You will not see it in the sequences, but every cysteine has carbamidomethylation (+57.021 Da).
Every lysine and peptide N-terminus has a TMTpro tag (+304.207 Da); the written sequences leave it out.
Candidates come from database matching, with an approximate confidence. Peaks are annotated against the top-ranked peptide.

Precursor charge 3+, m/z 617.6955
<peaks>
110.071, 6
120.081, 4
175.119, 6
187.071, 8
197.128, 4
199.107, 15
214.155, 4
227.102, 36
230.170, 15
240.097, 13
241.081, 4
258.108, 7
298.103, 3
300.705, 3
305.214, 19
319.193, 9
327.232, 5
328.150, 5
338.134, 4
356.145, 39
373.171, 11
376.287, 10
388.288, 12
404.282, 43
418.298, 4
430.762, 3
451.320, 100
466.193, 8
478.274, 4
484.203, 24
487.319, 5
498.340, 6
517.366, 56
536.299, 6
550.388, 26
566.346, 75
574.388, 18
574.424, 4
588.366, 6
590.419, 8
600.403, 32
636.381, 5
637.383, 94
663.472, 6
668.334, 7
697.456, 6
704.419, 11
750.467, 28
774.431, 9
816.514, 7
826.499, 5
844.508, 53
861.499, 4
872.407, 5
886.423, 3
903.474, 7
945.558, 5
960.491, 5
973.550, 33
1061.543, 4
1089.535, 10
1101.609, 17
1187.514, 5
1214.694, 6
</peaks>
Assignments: 451.320 [y1], 637.383 [y3], 566.346 [y2], 517.366 [b2], 844.508 [b5], 404.282 [b1], 356.145 [int PEE], 227.102 [int PE], 973.550 [b6], 600.403 [b3-18], 750.467 [y4], 484.203 [int PEEQ], 305.214 [tag ion], 1101.609 [b7], 199.107 [int TP], 240.097 [int EQ-18], 376.287 [a1], 319.193 [y3(2+)], 187.071 [int AD], 590.419 [a3], 816.514 [a5], 258.108 [int EQ], 697.456 [b4-18], 1214.694 [b8], 945.558 [a6], 826.499 [b5-18], 328.150 [int TPE], 861.499 [y5-17], 338.134 [int PEE-18], 430.762 [y5-18(2+)]
First choice: VLTPEEQLADK
ID confidence: 99%
Other candidates: none found
Elemental formula: C70[13C]14H141N15[15N]4O26; Precursor error: +0.0 ppm; Share of listed intensity explained: 76%; Backbone bonds with an ion: 8 of 10

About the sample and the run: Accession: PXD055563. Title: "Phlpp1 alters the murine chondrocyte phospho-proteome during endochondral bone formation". This sample is of Mus musculus origin. The sample: material: chondrocytes; extract: phosphopeptide enriched (Fe-NTA); fraction: 12. Cleaved with trypsin. Note that the instrument was Orbitrap Fusion Lumos.